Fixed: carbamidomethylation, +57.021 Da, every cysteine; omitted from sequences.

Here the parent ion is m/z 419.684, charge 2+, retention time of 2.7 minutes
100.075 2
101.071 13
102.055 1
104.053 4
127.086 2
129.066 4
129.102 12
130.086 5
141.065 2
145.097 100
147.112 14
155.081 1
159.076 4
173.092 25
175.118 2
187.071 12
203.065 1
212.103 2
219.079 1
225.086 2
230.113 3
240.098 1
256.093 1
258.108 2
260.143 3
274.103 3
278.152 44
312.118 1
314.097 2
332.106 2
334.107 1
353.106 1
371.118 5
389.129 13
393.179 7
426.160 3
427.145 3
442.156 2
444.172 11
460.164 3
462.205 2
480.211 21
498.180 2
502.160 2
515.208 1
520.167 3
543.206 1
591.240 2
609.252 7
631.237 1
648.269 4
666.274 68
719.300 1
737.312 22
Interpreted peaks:
a2	145.097
y6	666.274
y2	278.152
b2	173.092
y7	737.312
y4	480.211
y1	147.112
int. AG-28	101.071
int. GESD	389.129
int. GE	187.071
y1-18	129.102
y3	393.179
y5	609.252
y1-17	130.086
int. GE-28	159.076
immonium M	104.053
y6-18	648.269
int. AG	129.066
y2-18	260.143
b3	230.113
int. GES	274.103
y5-18	591.240
y4-18	462.205
b3-18	212.103
int. ESD	332.106
int. AGE	258.108
int. ESD-18	314.097
b6-18	543.206
immonium E	102.055
int. GES-18	256.093
y7-18	719.300
int. SD	203.065
b2-18	155.081
int. AGE-18	240.098
int. SDM	334.107
Best match: TAGESDMK (firm)
Modifications: none
Formula: C32H55N9O15S
Cleavages seen: 7 of 7
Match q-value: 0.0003
Order not shown by the fragments: none

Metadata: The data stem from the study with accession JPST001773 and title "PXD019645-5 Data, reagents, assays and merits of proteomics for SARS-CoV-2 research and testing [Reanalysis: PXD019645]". The peptides come from proteins digested with trypsin. What were the spectra measured on? Orbitrap Fusion Lumos.